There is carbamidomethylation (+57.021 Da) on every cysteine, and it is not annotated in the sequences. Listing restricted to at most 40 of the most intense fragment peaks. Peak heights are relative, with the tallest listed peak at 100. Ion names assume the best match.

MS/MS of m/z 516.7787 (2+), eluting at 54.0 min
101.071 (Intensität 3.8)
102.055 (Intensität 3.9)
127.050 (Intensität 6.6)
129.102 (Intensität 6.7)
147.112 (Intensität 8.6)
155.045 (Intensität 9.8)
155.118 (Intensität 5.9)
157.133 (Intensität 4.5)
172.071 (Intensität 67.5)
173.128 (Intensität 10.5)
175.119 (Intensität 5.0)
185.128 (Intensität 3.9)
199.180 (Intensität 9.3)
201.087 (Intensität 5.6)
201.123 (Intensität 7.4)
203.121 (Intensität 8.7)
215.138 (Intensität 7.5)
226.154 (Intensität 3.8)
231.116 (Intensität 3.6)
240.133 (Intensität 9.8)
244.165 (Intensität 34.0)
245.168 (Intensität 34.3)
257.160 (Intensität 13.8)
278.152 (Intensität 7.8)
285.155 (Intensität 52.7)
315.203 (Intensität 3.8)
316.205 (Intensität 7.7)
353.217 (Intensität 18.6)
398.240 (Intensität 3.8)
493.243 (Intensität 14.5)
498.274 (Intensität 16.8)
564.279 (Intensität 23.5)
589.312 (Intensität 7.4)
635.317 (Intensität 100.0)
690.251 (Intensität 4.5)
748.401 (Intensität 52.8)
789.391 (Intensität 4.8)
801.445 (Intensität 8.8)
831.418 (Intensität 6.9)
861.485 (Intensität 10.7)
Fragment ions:
m/z 147.112: y1
m/z 278.152: y2
m/z 493.243: y4
m/z 564.279: y5
m/z 635.317: y6
m/z 748.401: y7
m/z 861.485: y8
m/z 172.071: b2
m/z 285.155: b3
m/z 398.240: b4
m/z 129.102: y1-H2O
m/z 155.045: b2-NH3
m/z 257.160: a3
m/z 157.133: int. IA-CO
m/z 185.128: int. IA
m/z 101.071: imm. Q
Assignment: GNLIAASQMK (confidence 0.99)
Mods: none; Elemental formula: C43H77N13O14S; Theoretical neutral mass: 1031.5434 Da; Bond coverage: 7 of 9; Measured neutral mass: 1031.543 Da; Order not fixed by the main ion series: G1-N2, S7-Q8

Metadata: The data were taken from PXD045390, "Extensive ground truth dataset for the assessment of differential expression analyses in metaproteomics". Enzyme: trypsin. How were the spectra acquired? On Orbitrap Exploris 480, using HCD.